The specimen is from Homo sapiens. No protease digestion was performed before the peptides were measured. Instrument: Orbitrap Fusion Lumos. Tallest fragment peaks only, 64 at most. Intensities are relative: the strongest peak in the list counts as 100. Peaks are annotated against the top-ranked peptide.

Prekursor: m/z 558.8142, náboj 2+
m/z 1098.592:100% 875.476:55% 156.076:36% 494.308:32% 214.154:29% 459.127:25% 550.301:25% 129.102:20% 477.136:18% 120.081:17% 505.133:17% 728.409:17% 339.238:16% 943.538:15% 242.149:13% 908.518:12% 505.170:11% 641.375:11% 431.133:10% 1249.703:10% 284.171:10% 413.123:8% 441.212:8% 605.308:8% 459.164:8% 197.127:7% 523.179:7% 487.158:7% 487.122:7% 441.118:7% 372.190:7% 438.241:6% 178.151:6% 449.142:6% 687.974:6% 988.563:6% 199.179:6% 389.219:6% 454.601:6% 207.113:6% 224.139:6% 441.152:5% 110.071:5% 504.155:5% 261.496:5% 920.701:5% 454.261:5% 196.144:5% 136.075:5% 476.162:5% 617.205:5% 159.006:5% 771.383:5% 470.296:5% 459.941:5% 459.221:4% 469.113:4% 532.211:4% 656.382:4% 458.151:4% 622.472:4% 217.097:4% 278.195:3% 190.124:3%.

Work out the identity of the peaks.
156.08 [y1 +H]; 284.17 [y2 +K]; 494.31 [y4 +PI]; 641.38 [y5 +F]; 728.41 [y6 +S]; 875.48 [y7 +F]; 438.24 [y7^2]; 988.56 [y8 +L]; 242.15 [b2 +QL]; 389.22 [b3 +F]; 224.14 [b2-H2O]; 372.19 [b3-NH3]; 459.22 [b4-NH3]; 605.31 [b5-H2O]; 943.54 [b8-H2O]; 214.15 [a2]; 550.30 [p-NH3^2]; 339.24 [internal PIK]; 110.07 [imm. H]; 120.08 [imm. F]

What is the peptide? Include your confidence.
{"QLFSFPIKH": 0.99}

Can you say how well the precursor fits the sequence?
+1.0 ppm, based on a calculated m/z of 558.8137.